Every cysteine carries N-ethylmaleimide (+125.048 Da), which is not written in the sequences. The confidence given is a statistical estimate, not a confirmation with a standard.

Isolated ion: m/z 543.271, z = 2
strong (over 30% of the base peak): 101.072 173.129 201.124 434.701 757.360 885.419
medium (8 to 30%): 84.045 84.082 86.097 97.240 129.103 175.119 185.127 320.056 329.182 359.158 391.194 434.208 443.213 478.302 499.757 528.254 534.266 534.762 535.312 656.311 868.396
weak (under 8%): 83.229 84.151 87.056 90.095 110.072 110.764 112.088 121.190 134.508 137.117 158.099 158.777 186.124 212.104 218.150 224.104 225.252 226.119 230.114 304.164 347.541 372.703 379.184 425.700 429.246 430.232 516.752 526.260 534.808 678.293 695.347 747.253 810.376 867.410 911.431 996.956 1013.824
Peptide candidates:
* SLQTQHSER (confidence 99%)
Formula: C43H72N16O17 | Theoretical neutral mass: 1084.5261 Da | Share of listed intensity explained: 75% | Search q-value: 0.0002 | Protein's organism: Drosophila melanogaster | Precursor neutral mass: 1084.527 Da
Peak identities:
imm. E-H2O: 84.045
imm. L/I: 86.097
imm. Q: 101.072
imm. H: 110.072
imm. R-NH3: 112.088
a2: 173.129
y1: 175.119
b2: 201.124
int(QT-H2O): 212.104
int(QT): 230.114
y2: 304.164
b3: 329.182
y6++: 379.184
y3: 391.194
b4: 430.232
y7-H2O++: 434.208
y7-NH3++: 434.701
y7++: 443.213
y8++: 499.757
y4: 528.254
p-H2O++: 534.266
p-NH3++: 534.762
y5: 656.311
b6: 695.347
y6: 757.360
y7-H2O: 867.410
y7-NH3: 868.396
y7: 885.419
b8: 911.431

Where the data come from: Species sampled: Drosophila melanogaster. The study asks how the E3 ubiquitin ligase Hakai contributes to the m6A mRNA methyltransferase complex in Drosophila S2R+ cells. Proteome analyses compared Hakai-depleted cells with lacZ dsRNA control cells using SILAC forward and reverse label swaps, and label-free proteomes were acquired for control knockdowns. Conditions of this sample: strain: S2R+; material: cells; silac mix: Hakai knockdown (heavy) vs lacZ control knockdown (light), forward. The proteins were cleaved with trypsin. For these measurements the instrument was Q Exactive Plus and fragmentation was done by HCD.